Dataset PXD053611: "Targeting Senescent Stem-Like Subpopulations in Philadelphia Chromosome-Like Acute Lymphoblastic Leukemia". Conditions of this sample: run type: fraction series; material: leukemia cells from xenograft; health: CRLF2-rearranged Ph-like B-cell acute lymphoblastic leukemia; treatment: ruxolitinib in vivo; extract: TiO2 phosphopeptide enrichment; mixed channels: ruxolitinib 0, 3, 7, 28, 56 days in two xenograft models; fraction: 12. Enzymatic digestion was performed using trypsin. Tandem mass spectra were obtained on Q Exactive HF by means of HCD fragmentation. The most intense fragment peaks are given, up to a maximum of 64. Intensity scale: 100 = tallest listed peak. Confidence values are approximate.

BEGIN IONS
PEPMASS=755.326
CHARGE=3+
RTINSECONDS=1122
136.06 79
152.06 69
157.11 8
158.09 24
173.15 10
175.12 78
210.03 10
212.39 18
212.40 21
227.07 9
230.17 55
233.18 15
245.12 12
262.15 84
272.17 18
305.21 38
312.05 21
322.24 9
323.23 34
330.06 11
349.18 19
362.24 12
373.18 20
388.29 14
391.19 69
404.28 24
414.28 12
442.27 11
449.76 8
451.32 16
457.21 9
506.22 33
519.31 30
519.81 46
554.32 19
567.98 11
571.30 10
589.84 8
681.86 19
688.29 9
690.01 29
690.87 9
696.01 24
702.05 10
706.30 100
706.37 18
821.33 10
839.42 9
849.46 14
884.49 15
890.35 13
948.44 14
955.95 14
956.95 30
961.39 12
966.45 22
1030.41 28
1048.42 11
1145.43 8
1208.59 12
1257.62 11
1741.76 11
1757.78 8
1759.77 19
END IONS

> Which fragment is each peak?
| m/z | ion |
|---|---|
| 157.11 | y1-H2O |
| 158.09 | y1-NH3 |
| 175.12 | y1 |
| 245.12 | y2-NH3 |
| 262.15 | y2 |
| 305.21 | whole tag |
| 362.24 | b1 |
| 373.18 | y3-H2O |
| 391.19 | y3 |
| 506.22 | y4 |
| 519.81 | b4^2+ |
| 554.32 | b5-H3PO4^2+ |
| 589.84 | b6-H3PO4^2+ |
| 688.29 | y6-H2O |
| 706.30 | y6 |
| 821.33 | y7 |
| 890.35 | y8-H3PO4 |
| 961.39 | y9-H3PO4 |

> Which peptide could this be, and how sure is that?
(tmtpro)-GK(tmtpro)EDS(ph)AS(ph)DAEDESR
Match confidence: 99%

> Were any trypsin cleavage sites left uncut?
Cleavage was missed after K2, for a total of 1.

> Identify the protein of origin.
Cell division cycle-associated 7-like protein (Cdca7l, Q922M5), residues 179 to 192.

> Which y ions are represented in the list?
y1, y2, y3, y4, y6 and y7.